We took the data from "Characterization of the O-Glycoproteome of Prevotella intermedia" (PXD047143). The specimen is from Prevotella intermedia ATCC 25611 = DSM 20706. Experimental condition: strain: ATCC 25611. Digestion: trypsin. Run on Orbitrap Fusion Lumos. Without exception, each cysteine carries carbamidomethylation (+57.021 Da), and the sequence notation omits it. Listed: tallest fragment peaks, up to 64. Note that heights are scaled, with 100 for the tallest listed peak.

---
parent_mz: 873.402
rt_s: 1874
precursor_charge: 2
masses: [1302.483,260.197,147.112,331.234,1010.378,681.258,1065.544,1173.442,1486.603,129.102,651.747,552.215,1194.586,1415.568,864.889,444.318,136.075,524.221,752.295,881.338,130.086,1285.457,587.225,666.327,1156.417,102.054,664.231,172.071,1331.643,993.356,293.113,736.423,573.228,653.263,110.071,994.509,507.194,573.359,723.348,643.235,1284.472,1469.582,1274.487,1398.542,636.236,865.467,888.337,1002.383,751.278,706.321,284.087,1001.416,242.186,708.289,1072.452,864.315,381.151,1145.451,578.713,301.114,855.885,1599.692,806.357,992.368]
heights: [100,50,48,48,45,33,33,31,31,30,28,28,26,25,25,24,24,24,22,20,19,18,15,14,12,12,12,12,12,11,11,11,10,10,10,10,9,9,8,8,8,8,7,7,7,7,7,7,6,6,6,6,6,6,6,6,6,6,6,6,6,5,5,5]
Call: GNENHEAEEYEIALK
Confidence: 99%
PTMs: none | Chemical formula: C74H112N20O29 | Calculated monoisotopic mass: 1744.7904 Da | Matched intensity: 93% | Cleavages seen: 13 of 14 | Order not fixed by the main ion series: G1-N2
Peak assignments: {"147.112": "y_1 +K", "260.197": "y_2 +L", "331.234": "y_3 +A", "444.318": "y_4 +I", "573.359": "y_5 +E", "736.423": "y_6 +Y", "865.467": "y_7 +E", "994.509": "y_8 +E", "1065.544": "y_9 +A", "1194.586": "y_10 +E", "1331.643": "y_11 +H", "666.327": "y_11++", "723.348": "y_12++ +N", "172.071": "b_2 +GN", "301.114": "b_3 +E", "552.215": "b_5 +NH", "681.258": "b_6 +E", "752.295": "b_7 +A", "881.338": "b_8 +E", "1010.378": "b_9 +E", "1173.442": "b_10 +Y", "587.225": "b_10++", "1302.483": "b_11 +E", "651.747": "b_11++", "1415.568": "b_12 +I", "708.289": "b_12++", "1486.603": "b_13 +A", "1599.692": "b_14 +L", "129.102": "y_1-H2O", "130.086": "y_1-NH3", "242.186": "y_2-H2O", "284.087": "b_3-NH3", "664.231": "b_6-NH3", "864.315": "b_8-NH3", "992.368": "b_9-H2O", "993.356": "b_9-NH3", "1156.417": "b_10-NH3", "578.713": "b_10-NH3++", "1284.472": "b_11-H2O", "1285.457": "b_11-NH3", "643.235": "b_11-NH3++", "1398.542": "b_12-NH3", "1469.582": "b_13-NH3", "524.221": "a_5", "653.263": "a_6", "1145.451": "a_10", "1274.487": "a_11", "864.889": "prec-NH3++", "293.113": "internal EY", "381.151": "internal ENH", "102.054": "imm E", "110.071": "imm H", "136.075": "imm Y"}